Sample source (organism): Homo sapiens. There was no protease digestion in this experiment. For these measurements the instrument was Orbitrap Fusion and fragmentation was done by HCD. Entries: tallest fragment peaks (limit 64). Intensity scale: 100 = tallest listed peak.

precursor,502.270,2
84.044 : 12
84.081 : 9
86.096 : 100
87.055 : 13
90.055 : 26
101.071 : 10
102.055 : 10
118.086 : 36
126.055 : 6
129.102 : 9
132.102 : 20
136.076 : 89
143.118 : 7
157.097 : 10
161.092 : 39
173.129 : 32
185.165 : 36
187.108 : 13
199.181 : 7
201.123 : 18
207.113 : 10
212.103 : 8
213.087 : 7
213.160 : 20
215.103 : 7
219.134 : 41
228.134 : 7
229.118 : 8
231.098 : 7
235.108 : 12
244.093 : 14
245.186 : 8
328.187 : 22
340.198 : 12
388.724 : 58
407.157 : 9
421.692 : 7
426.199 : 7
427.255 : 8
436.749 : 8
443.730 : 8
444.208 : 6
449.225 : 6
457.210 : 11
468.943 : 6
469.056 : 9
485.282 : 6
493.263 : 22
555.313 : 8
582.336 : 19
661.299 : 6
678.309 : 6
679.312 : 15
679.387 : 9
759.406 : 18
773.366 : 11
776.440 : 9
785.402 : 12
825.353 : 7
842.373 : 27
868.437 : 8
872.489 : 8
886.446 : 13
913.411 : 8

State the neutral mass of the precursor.
M = (m/z − 1.00728) × 2 = 1002.525 Da.

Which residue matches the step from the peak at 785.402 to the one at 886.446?
The observed gap, 101.044, agrees with the residue mass of threonine (T), 101.048.

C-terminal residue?
Valine, i.e. V.

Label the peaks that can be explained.
84.044 [E-18 immonium] | 86.096 [L/I immonium] | 101.071 [Q immonium] | 102.055 [E immonium] | 118.086 [y1] | 185.165 [a2] | 201.123 [y2-18] | 213.160 [b2] | 219.134 [y2] | 328.187 [b3] | 427.255 [b4] | 444.208 [int DVQT] | 449.225 [y4] | 493.263 [precursor-18(2+)] | 555.313 [b5] | 773.366 [y7-18] | 785.402 [b7] | 868.437 [b8-18] | 886.446 [b8]

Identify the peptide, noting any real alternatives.
VIDVQTETV
Confidence: 98%